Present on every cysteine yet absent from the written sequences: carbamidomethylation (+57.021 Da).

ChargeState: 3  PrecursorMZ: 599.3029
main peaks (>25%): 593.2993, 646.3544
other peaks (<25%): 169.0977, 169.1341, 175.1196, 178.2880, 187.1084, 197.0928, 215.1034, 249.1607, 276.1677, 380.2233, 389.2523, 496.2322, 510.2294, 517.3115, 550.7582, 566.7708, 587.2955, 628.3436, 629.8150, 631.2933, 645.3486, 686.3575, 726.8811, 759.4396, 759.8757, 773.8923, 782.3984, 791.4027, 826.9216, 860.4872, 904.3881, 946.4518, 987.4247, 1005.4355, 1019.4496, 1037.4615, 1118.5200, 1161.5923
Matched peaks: 175.12 (y1) | 276.17 (y2) | 389.25 (y3) | 517.31 (y4) | 646.35 (y5) | 759.44 (y6) | 380.22 (y6++) | 860.49 (y7) | 1161.59 (y9) | 645.35 (y10++) | 726.88 (y11++) | 791.40 (y12++) | 826.92 (y13++) | 215.10 (b2) | 1037.46 (b8) | 628.34 (y5-H2O) | 782.40 (y12-H2O++) | 197.09 (b2-H2O) | 1019.45 (b8-H2O) | 510.23 (b8-H2O++) | 566.77 (b9-H2O++) | 631.29 (b10-H2O++) | 187.11 (a2) | 593.30 (prec-H2O+++)
Candidate: E(+14.02)AEYKDWTIEQITR (very likely)
Monoisotopic mass: 1794.8788 Da
Error: +4.5 ppm
Intensity explained: 76%
Bond coverage: 12 of 13
Protein: Tryptophanase (tnaA, Q8XB34)
Taxon: Escherichia coli
Measured neutral mass: 1794.887 Da
Order not shown by the fragments: D6-W7

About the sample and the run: The sample analysed here came from Escherichia coli. Conditions of this sample: fraction: peptide SEC fraction 10. Protease used: trypsin. Mass spectrometer Orbitrap Fusion Lumos, fragmentation HCD.